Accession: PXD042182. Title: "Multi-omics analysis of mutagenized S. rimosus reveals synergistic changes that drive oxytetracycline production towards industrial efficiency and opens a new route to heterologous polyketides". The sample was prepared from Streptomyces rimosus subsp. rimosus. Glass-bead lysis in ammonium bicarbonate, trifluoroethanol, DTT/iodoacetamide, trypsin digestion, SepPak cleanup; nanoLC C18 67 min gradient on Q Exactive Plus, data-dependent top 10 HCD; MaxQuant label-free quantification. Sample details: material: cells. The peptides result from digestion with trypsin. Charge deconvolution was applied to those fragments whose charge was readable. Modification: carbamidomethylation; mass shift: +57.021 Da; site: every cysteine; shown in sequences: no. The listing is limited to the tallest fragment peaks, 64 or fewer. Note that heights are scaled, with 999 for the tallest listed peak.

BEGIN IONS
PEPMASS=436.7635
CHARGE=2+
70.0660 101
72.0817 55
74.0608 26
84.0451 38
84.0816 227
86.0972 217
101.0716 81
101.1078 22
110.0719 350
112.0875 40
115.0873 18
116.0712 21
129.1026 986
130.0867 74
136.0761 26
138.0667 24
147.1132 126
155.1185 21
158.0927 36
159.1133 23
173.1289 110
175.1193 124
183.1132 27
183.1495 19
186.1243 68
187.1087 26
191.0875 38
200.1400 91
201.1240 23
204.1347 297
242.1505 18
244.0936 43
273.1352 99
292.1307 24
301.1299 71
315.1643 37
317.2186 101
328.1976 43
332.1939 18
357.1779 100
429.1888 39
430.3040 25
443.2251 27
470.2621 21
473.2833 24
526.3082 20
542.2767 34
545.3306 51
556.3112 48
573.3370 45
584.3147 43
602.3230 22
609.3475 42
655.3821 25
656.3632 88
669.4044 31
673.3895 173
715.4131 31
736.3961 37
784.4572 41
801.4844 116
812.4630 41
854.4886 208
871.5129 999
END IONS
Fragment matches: {"y1-H2O": 129.1026, "y2": 204.1347, "immonium K-NH3": 84.0816, "immonium L/I": 86.0972, "y6": 673.3895, "y1": 147.1132, "y7": 801.4844, "y3": 317.2186, "QDI internal": 357.1779, "b2": 200.1400, "y6-NH3": 656.3632, "immonium Q": 101.0716, "y1-NH3": 130.0867, "y2-H2O": 186.1243, "y5": 545.3306, "b5": 556.3112, "b3": 328.1976, "y7-NH3": 784.4572, "immonium Q-NH3": 84.0451, "b4": 443.2251, "b2-NH3": 183.1132, "y2-NH3": 187.1087, "y6-H2O": 655.3821, "y4": 430.3040, "immonium K": 101.1078, "QDII internal": 470.2621}
Assignment: AKQDIIGK
Assignment confidence: near certain
Calculated monoisotopic mass: 871.5127 Da
Precursor error: -0.3 ppm
Intensity explained: 51%
Bonds covered: 7 of 7
Protein: Multifunctional 2-oxoglutarate metabolism enzyme (kgd, A0ABY3YYC2)
Organism: Streptomyces rimosus
Observed mass: 871.512 Da
Residues whose order the peaks leave open: none